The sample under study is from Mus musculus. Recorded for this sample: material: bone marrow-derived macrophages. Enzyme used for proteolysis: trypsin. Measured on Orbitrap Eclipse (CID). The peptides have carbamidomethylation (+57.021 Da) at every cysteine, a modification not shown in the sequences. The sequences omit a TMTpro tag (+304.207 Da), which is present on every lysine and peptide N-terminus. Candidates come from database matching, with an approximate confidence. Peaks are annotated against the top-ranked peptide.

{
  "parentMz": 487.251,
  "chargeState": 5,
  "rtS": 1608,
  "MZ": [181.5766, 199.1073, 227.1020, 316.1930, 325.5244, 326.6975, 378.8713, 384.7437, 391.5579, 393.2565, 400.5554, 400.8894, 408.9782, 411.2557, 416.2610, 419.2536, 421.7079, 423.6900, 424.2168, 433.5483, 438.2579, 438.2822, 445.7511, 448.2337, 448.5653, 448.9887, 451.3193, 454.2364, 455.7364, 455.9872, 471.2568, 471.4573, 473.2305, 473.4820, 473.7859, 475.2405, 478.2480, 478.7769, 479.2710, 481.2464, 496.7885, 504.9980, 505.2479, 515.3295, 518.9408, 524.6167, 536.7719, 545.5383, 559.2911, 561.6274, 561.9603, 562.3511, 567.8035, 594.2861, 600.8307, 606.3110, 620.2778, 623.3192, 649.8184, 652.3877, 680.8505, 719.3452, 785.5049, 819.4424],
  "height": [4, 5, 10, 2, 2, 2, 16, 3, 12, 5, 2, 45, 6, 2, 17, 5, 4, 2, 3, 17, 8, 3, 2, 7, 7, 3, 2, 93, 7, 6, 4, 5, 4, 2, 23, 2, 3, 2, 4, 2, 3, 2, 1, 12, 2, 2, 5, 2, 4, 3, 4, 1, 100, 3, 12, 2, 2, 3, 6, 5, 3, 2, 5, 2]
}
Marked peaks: y3 +IQR at 416.2610 | y4 +V at 515.3295 | y5 +H at 652.3877 | y5²⁺ at 326.6975 | y9²⁺ at 567.8035 | y9³⁺ at 378.8713 | y11²⁺ +PE at 680.8505 | y11³⁺ at 454.2364 | b4²⁺ at 384.7437 | b6²⁺ +S[Phospho]H at 536.7719 | b8²⁺ +PE at 649.8184 | b8³⁺ at 433.5483 | b12³⁺ at 594.2861 | y9-NH3²⁺ at 559.2911 | y10-H2O²⁺ at 623.3192 | b5-H3PO4²⁺ at 419.2536 | b8-H3PO4²⁺ at 600.8307 | int(PE-CO) at 199.1073 | int(PE) at 227.1020 | int(PEQQH) at 620.2778 | int(PEQQHV) at 719.3452
Top candidate: GRHLS[Phospho]HPEPEQQHVIQR (confidence 90%)
Modifications: phosphorylation on S5
Chemical formula: C95[13C]7H164N33[15N]2O32P
Calculated mass: 2431.2195 Da
Explained intensity: 60%
Species: Mus musculus
Measured neutral mass: 2431.219 Da
Order not fixed by the main ion series: G1-L4, S5-H6, P7-E8, P9-Q12, I15-R17